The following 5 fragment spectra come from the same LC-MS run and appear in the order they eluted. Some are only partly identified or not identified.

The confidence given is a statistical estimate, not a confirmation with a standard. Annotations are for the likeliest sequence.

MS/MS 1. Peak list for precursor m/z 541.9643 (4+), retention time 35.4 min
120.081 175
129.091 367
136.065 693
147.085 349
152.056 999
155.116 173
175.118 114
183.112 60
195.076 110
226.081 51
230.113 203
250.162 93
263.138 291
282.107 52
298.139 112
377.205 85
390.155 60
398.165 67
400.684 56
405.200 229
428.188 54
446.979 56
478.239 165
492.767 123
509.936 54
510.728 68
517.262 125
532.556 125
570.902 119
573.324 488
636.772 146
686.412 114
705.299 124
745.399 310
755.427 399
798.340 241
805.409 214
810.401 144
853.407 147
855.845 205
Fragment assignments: y2+ 263.138 | y6++ 400.684 | y8++ 510.728 | y10++ 636.772 | y11++ 705.299 | y13++ 798.340 | y13+++ 532.556 | y14++ 855.845 | y14+++ 570.902 | b8-H3PO4++ 398.165 | immonium F 120.081
Best hit: SS[Phospho]SLDGEHHDGYHRDEPF
Probability: 35%
Could also be: S[Phospho]SSLDGEHHDGYHRDEPF [30%]; SSS[Phospho]LDGEHHDGYHRDEPF [15%]
Taxon: Homo sapiens

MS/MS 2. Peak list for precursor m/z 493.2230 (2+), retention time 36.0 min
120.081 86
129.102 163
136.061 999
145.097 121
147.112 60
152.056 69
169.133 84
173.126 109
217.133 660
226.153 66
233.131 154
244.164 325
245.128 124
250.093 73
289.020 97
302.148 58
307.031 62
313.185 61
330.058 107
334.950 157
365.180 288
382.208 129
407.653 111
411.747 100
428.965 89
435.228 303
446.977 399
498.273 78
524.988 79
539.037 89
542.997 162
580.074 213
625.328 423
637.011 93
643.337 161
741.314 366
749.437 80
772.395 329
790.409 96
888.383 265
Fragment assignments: y1+ 147.112 | y2+ 244.164 | y7+ 741.314 | y8+ 888.383 | b2+ 245.128 | b3+ 302.148 | y1-H2O+ 129.102 | y2-H2O+ 226.153 | y3-H3PO4+ 313.185 | y7-H3PO4+ 643.337 | y8-H3PO4+ 790.409 | a2+ 217.133 | immonium F 120.081
Best hit: PFGSVSS[Phospho]PK
Probability: 90%
Taxon: Homo sapiens

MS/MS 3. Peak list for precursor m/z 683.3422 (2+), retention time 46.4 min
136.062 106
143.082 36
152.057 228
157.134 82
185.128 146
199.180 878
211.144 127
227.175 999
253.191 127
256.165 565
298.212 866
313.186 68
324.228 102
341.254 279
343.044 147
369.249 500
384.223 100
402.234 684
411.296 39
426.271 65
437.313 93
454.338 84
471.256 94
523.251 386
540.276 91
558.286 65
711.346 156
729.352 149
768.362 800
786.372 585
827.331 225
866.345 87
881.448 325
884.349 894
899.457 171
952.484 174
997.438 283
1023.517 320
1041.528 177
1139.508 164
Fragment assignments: y4+ 402.234 | y8+ 827.331 | y9+ 884.349 | y10+ 997.438 | y12+ 1139.508 | b2+ 227.175 | b3+ 298.212 | b4+ 369.249 | y4-H2O+ 384.223 | y5-H3PO4+ 471.256 | y6-H3PO4+ 558.286 | y8-H3PO4+ 729.352 | y9-H3PO4+ 786.372 | y9-H2O+ 866.345 | y10-H3PO4+ 899.457 | y12-H3PO4+ 1041.528 | a2+ 199.180 | a4+ 341.254 | int AA 143.082 | int LA-CO 157.134 | int LA 185.128 | int LAA 256.165 | int AALG 313.186
Best hit: LLAALGGNSS[Phospho]PSAK
Probability: 95%
Taxon: Homo sapiens

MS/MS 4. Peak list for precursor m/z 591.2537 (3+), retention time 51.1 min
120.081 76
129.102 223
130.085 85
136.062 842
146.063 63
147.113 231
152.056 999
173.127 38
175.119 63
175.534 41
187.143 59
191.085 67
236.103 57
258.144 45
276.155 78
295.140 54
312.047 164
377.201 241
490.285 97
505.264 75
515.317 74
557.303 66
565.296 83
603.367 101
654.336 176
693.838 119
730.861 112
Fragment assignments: y1+ 147.113 | y2+ 276.155 | y3+ 377.201 | y4+ 490.285 | y5+ 603.367 | y9++ 565.296 | y11++ 693.838 | y1-H2O+ 129.102 | y1-NH3+ 130.085 | y2-H2O+ 258.144 | a2+ 191.085
Best hit: MSS[Phospho]PC[Carbamidomethyl]HIEM[Oxidation]ILTEK
Probability: 75%
Could also be: MS[Phospho]SPC[Carbamidomethyl]HIEM[Oxidation]ILTEK [20%]
Taxon: Homo sapiens

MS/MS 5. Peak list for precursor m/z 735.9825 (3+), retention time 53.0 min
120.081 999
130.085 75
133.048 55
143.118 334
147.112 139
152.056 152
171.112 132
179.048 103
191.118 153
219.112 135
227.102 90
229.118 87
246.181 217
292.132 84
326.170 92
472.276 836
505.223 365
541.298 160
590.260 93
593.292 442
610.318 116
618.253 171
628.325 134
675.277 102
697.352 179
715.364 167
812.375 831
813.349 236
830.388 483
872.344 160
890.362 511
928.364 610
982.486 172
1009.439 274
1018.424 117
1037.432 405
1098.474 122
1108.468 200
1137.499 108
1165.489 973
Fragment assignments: y1+ 147.112 | y2+ 246.181 | y4+ 472.276 | y8+ 928.364 | y10+ 1098.474 | b2+ 219.112 | b5+ 618.253 | b6+ 675.277 | b9+ 890.362 | b10+ 1037.432 | b11+ 1108.468 | b12+ 1165.489 | y1-NH3+ 130.085 | y5-H3PO4+ 541.298 | y6-H3PO4+ 628.325 | y7-H3PO4+ 715.364 | y8-H3PO4+ 830.388 | b9-H2O+ 872.344 | a2+ 191.118 | a5+ 590.260 | a10+ 1009.439 | a12+ 1137.499 | int GI-CO 143.118 | int GI 171.112 | int PE 227.102 | int ID 229.118 | int PEV 326.170 | immonium F 120.081
Best hit: FAMMHGGTGFAGIDSSS[Phospho]PEVK
Probability: 95%
Taxon: Homo sapiens

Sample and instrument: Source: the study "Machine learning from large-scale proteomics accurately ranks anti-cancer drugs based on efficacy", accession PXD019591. Organism(s): Homo sapiens. Proteomic and phosphoproteomic profiling of a panel of AML, esophageal and hepatocellular carcinoma cell lines, each grown in three independent cultures, to train a machine learning model that ranks anti-cancer drugs by efficacy. Runs are basal profiles without drug treatment. Urea lysis, trypsin digestion, Oasis HLB desalting, TiO2 phosphopeptide enrichment; LC-MS/MS on Dionex UltiMate 3000 with Q Exactive Plus, 60 min gradient, data-dependent HCD acquisition. Sample conditions: material: cancer cell line. Proteolysis: trypsin. These spectra were measured on Q Exactive Plus.